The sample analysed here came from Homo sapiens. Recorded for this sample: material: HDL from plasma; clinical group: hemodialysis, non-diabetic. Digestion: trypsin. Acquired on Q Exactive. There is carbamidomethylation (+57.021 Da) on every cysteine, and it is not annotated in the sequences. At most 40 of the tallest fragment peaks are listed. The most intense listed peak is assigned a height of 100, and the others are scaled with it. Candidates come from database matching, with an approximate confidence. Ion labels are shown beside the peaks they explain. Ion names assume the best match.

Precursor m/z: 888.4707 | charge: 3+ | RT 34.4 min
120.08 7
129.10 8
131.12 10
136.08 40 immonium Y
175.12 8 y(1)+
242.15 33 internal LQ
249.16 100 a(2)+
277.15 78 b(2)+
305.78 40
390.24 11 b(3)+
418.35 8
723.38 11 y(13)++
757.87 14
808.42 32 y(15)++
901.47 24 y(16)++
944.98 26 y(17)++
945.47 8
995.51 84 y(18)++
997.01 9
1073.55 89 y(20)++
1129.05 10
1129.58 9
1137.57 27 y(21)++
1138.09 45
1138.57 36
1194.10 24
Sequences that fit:
1. YILQGVTSWGLGCARPNKPGVYAR - strong, 90%
Mods: only the fixed ones
Chemical formula: C120H187N35O32S
Backbone bonds with an ion: 9 of 23
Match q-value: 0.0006
Order not fixed by the main ion series: Y1-I2, G5-V6, G10-L11, G12-A23